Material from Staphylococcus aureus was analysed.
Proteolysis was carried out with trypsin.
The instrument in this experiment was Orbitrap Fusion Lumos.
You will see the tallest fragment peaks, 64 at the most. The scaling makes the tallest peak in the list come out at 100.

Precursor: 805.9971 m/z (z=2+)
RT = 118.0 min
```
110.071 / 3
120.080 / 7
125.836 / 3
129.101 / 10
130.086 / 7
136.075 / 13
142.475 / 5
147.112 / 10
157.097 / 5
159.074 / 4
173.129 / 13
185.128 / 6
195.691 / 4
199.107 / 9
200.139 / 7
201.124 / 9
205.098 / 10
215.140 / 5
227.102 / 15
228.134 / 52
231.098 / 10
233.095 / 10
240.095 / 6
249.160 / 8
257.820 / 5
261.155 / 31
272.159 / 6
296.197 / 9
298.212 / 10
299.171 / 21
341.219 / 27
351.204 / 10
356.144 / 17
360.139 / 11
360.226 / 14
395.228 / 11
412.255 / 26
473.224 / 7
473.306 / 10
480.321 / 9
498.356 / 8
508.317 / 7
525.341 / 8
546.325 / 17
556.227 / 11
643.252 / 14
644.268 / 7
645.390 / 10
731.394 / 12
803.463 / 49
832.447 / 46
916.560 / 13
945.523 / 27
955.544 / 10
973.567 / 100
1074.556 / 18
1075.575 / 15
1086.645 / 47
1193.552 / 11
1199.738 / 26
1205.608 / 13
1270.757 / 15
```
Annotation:
  147.112 y(1)
  546.325 y(6)
  645.390 y(7)
  803.463 y(9)
  916.560 y(10)
  973.567 y(11)
  1086.645 y(12)
  1199.738 y(13)
  1270.757 y(14)
  228.134 b(2)
  341.219 b(3)
  412.255 b(4)
  525.341 b(5)
  129.101 y(1)-H2O
  130.086 y(1)-NH3
  955.544 y(11)-H2O
  395.228 b(4)-NH3
  508.317 b(5)-NH3
  200.139 a(2)
  157.097 int(VG)
  173.129 int(TV-CO)
  185.128 int(IA)
  201.124 int(TV)
  272.159 int(LGT)
  298.212 int(IAL)
  299.171 int(NIA)
Putative peptide: LNIALLGLGTVGSGVVK (99%)
Modifications: none; Calculated monoisotopic mass: 1609.9767 Da; Matched intensity: 56%; Neutral mass: 1609.980 Da